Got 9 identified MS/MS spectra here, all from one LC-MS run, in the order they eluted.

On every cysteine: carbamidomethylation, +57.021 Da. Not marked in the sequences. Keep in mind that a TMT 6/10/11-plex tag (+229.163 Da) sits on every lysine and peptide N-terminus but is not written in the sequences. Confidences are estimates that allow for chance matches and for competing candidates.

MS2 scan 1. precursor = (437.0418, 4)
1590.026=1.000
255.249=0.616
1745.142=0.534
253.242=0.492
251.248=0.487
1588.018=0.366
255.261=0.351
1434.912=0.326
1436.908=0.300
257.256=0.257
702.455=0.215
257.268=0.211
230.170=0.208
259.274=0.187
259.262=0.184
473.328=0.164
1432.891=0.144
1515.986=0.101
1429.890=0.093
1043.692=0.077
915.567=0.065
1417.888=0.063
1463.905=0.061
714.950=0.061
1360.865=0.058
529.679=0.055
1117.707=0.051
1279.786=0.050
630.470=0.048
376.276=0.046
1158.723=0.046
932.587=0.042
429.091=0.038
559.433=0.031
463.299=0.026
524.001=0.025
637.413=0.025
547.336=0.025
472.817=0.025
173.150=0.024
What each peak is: 230.170 (tag ion), 376.276 (y1), 472.817 (y4++), 473.328 (y2), 559.433 (a1), 702.455 (b2), 915.567 (b4), 1043.692 (y5), 1158.723 (y6), 1745.142 (precursor)
Match: KDVNKPK (very likely, 90%)
Error: -0.1 ppm
Cleavages seen: 6 of 6

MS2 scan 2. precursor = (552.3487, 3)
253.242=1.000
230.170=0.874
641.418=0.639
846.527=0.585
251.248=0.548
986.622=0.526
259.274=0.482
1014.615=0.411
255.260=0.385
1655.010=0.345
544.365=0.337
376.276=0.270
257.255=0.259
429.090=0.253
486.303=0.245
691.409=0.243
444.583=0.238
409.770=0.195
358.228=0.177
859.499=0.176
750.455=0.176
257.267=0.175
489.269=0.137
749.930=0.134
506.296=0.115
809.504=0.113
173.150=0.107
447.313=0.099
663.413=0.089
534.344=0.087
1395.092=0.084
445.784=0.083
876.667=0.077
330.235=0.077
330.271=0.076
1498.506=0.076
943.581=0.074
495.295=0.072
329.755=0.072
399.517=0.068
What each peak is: 230.170 (tag ion), 330.235 (a1), 358.228 (b1), 376.276 (y1), 447.313 (y2), 489.269 (b2), 544.365 (y3), 641.418 (y4), 809.504 (y6), 846.527 (b3), 943.581 (b4), 986.622 (a5), 1014.615 (b5)
Match: QMKPAPPAK (near certain, 99%)
Error: +2.1 ppm
Cleavages seen: 8 of 8

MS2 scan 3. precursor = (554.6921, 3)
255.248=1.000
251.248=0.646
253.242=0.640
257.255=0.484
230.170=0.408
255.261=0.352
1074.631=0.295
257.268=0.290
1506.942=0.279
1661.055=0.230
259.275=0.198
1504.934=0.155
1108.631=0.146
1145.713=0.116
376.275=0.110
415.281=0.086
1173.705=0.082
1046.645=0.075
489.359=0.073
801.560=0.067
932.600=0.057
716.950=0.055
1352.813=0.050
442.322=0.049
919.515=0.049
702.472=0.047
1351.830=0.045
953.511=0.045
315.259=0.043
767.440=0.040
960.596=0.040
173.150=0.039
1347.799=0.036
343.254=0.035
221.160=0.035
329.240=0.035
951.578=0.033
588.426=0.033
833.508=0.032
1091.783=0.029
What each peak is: 230.170 (tag ion), 315.259 (a1), 343.254 (b1), 376.275 (y1), 415.281 (b3++), 489.359 (y2), 588.426 (y3), 702.472 (y4), 801.560 (a3), 833.508 (y5), 932.600 (a4), 960.596 (b4), 1046.645 (a5), 1074.631 (b5), 1145.713 (a6), 1173.705 (b6)
Match: LKEMNVIK (very likely, 90%)
Error: +1.6 ppm
Cleavages seen: 6 of 7

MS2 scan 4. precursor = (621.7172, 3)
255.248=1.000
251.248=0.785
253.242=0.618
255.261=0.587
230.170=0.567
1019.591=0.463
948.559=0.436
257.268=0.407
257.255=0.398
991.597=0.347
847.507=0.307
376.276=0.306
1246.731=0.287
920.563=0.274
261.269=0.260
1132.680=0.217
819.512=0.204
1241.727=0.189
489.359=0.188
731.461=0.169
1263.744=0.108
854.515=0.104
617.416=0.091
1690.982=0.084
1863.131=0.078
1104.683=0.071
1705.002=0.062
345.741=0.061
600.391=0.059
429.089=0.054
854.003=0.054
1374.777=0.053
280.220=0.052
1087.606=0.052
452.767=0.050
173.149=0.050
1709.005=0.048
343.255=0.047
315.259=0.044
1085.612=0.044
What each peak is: 230.170 (tag ion), 376.276 (y1), 489.359 (y2), 600.391 (y3-NH3), 617.416 (y3), 731.461 (y4), 819.512 (a3), 847.507 (b3), 920.563 (a4), 948.559 (b4), 991.597 (a5), 1019.591 (b5), 1104.683 (a6), 1132.680 (b6), 1246.731 (b7), 1374.777 (b8), 1863.131 (precursor)
Match: KMETALNQLK (near certain, 99%)
Error: +1.6 ppm
Cleavages seen: 7 of 9

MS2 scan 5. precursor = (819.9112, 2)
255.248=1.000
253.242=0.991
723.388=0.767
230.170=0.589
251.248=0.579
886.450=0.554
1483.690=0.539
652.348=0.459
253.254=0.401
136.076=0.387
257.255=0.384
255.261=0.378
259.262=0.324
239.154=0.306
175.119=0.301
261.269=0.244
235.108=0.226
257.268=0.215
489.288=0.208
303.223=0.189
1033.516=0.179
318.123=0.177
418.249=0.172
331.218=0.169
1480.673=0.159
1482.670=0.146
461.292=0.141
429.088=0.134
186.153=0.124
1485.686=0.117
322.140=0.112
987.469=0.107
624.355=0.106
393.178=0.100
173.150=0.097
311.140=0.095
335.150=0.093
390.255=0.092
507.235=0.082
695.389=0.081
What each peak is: 136.076 (imm. Y), 175.119 (y1), 230.170 (tag ion), 303.223 (a1), 318.123 (y2-NH3), 322.140 (SAY internal), 331.218 (b1), 335.150 (y2), 390.255 (a2), 393.178 (SAYA internal), 418.249 (b2), 461.292 (a3), 489.288 (b3), 507.235 (y4), 624.355 (a4), 652.348 (b4), 695.389 (a5), 723.388 (b5), 886.450 (b6), 987.469 (y8), 1033.516 (b7)
Match: TSAYAYFVATCR (near certain, 99%)
Error: +0.2 ppm
Cleavages seen: 10 of 11

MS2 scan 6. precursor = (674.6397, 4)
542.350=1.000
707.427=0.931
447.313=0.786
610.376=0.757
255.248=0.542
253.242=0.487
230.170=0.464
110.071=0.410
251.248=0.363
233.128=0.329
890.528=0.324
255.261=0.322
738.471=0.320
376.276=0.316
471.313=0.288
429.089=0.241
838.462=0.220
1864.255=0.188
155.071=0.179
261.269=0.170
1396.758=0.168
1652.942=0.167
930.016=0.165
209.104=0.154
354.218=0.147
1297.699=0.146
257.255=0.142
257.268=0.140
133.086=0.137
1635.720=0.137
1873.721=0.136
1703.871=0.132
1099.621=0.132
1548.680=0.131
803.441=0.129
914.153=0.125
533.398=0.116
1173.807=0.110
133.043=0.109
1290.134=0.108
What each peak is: 110.071 (imm. H), 133.043 (imm. C(cam)), 209.104 (HA internal), 230.170 (tag ion), 354.218 (y4++), 376.276 (y1), 447.313 (y2), 471.313 (b3), 542.350 (b4), 610.376 (y3), 707.427 (y4), 738.471 (b6), 838.462 (b15++)
Match: GAIAPVTCVQAVHAAVTLPYAK (very likely, 90%)
Error: +0.0 ppm
Cleavages seen: 8 of 21

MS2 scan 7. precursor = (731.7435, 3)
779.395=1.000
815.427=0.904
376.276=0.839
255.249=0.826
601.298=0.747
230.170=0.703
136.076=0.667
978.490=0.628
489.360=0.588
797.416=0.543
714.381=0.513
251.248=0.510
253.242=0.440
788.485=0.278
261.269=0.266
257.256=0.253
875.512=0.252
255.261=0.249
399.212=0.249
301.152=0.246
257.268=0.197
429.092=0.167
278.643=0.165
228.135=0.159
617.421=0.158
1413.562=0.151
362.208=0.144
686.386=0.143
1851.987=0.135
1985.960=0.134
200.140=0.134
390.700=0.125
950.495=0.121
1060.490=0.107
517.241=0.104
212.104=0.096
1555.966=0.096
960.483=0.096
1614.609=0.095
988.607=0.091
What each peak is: 136.076 (imm. Y), 200.140 (NL-CO internal), 212.104 (PN internal), 228.135 (NL internal), 230.170 (tag ion), 362.208 (a1), 376.276 (y1), 489.360 (y2), 601.298 (b3), 617.421 (y3), 686.386 (a4), 714.381 (b4), 788.485 (y5), 797.416 (b5-H2O), 815.427 (b5), 875.512 (y6), 950.495 (a6), 960.483 (b6-H2O), 978.490 (b6), 988.607 (y7)
Match: CPNLTYLNLSGNQIK (near certain, 99%)
Error: +2.6 ppm
Cleavages seen: 10 of 14

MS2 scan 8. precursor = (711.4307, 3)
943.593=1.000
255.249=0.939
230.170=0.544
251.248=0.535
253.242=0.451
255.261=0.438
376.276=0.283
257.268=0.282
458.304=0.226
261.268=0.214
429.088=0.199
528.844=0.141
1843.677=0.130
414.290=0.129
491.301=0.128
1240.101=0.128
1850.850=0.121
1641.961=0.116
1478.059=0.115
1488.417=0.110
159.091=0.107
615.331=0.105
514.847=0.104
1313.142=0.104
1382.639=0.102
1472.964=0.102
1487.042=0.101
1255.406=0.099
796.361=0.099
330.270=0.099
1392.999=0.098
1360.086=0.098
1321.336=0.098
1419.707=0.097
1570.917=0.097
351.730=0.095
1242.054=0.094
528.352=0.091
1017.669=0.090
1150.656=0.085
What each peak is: 230.170 (tag ion), 351.730 (b2++), 376.276 (y1), 491.301 (y2), 528.844 (b5++), 943.593 (b4), 1641.961 (b10)
Match: DKIQLINNMLDK (very likely, 90%)
Error: +2.8 ppm
Cleavages seen: 5 of 11

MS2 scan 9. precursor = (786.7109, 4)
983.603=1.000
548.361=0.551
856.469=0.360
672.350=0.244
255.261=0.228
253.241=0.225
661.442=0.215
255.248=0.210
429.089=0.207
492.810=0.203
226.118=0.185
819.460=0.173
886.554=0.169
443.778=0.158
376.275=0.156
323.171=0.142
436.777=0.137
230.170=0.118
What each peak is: 226.118 (PQ internal), 230.170 (tag ion), 323.171 (PPQ internal), 376.275 (y1), 443.778 (y6++), 548.361 (y3), 661.442 (y4), 672.350 (b4), 856.469 (b6), 886.554 (y6), 983.603 (y7)
Match: QANELAQTVNQGLIAAPLVPPQITAK (very likely, 90%)
Error: +0.8 ppm
Cleavages seen: 7 of 25

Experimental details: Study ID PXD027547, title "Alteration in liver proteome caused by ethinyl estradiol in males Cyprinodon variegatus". Organism: Cyprinodon variegatus. The sample: run type: fraction series; material: liver; sex: male; TMT mix: 5 ethinyl estradiol 100 ng/L pools and 5 solvent control (DMSO) pools; time: 7 days exposure. The proteins were cleaved with trypsin. Note that the instrument was LTQ Orbitrap Elite.